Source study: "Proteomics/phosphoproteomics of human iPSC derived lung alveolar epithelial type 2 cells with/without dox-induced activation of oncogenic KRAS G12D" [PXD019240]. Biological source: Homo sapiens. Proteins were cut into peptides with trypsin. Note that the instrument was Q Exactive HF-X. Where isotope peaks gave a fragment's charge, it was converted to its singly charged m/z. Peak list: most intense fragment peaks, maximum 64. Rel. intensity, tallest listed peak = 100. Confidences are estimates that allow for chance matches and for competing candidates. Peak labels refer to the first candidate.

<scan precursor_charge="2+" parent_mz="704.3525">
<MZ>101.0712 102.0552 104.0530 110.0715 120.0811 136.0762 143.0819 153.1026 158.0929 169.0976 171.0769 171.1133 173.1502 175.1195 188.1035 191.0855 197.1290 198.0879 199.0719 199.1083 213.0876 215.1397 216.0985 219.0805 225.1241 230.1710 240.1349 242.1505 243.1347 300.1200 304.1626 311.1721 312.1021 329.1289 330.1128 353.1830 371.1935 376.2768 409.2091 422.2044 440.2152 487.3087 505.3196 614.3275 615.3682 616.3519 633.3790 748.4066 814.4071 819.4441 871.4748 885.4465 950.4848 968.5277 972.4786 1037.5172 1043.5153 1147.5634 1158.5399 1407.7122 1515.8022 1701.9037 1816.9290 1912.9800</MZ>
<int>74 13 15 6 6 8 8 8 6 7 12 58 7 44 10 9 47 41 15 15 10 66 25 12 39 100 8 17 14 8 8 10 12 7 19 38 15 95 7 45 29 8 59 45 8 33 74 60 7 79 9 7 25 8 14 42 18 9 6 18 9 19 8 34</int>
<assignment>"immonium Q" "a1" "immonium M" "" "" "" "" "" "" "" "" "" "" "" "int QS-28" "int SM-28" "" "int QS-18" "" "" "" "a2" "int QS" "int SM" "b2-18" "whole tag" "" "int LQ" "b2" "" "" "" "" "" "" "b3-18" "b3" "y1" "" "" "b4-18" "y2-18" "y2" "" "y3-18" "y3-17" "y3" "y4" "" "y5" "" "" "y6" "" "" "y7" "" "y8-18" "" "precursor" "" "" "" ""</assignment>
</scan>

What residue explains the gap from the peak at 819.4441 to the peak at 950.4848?
Gap: 131.0407 | Match: methionine (M) | Residue mass: 131.0405

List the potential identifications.
ELQSMADQEK(+229.16)
Match confidence: 99%